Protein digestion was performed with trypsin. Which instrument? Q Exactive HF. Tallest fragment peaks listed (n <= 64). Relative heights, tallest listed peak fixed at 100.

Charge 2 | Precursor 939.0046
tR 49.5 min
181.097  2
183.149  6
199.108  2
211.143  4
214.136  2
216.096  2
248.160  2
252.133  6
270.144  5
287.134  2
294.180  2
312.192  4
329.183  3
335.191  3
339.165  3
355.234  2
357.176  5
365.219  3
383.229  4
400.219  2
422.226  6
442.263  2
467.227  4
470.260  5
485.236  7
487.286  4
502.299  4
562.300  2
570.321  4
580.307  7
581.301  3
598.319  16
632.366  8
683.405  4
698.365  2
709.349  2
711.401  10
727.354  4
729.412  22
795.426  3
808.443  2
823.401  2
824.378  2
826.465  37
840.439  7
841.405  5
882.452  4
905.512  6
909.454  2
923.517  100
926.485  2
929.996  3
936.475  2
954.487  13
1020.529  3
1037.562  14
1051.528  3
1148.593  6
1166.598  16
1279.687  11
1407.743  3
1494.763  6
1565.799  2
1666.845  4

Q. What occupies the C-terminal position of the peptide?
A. Lysine, i.e. K.

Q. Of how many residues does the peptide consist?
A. It contains 18 residues.

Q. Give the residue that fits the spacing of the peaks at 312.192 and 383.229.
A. For a gap of 71.037, the match is alanine (A), with residue mass 71.037.

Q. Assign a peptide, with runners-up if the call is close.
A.
1) LPTASQIENPPPPLSSTK - confident, 99%

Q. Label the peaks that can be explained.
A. [(181.097, "internal-PT-H2O"), (183.149, "a2+"), (199.108, "internal-PT"), (211.143, "b2+"), (216.096, "internal-SQ"), (248.160, "y2+"), (252.133, "internal-PTA-H2O"), (270.144, "internal-PTA"), (287.134, "internal-ASQ"), (294.180, "b3-H2O+"), (312.192, "b3+"), (329.183, "internal-SQI"), (335.191, "y3+"), (339.165, "internal-IEN-H2O"), (355.234, "a4+"), (357.176, "internal-IEN"), (365.219, "b4-H2O+"), (383.229, "b4+"), (400.219, "internal-ASQI"), (422.226, "y4+"), (442.263, "a5+"), (470.260, "b5+"), (485.236, "internal-QIEN"), (502.299, "internal-PPPPL"), (570.321, "a6+"), (580.307, "b6-H2O+"), (598.319, "b6+"), (632.366, "y6+"), (683.405, "a7+"), (711.401, "b7+"), (729.412, "y7+"), (808.443, "y8-H2O+"), (826.465, "y8+"), (840.439, "b8+"), (882.452, "y17++"), (905.512, "y9-H2O+"), (923.517, "y9+"), (929.996, "p-H2O++"), (936.475, "b9-H2O+"), (954.487, "b9+"), (1020.529, "y10-NH3+"), (1037.562, "y10+"), (1051.528, "b10+"), (1148.593, "b11+"), (1166.598, "y11+"), (1279.687, "y12+"), (1407.743, "y13+"), (1494.763, "y14+"), (1565.799, "y15+"), (1666.845, "y16+")]

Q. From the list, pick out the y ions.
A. y2, y3, y4, y6, y7, y8, y9, y10, y11, y12, y13, y14, y15, y16 and y17.

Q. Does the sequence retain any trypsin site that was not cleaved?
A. Count: 0.

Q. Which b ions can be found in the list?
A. b2, b3, b4, b5, b6, b7, b8, b9, b10 and b11.

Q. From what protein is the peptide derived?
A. Sphingolipid long chain base-responsive protein PIL1 (ASPBRDRAFT_673367, A0A1L9UMG1), residues 12 to 29.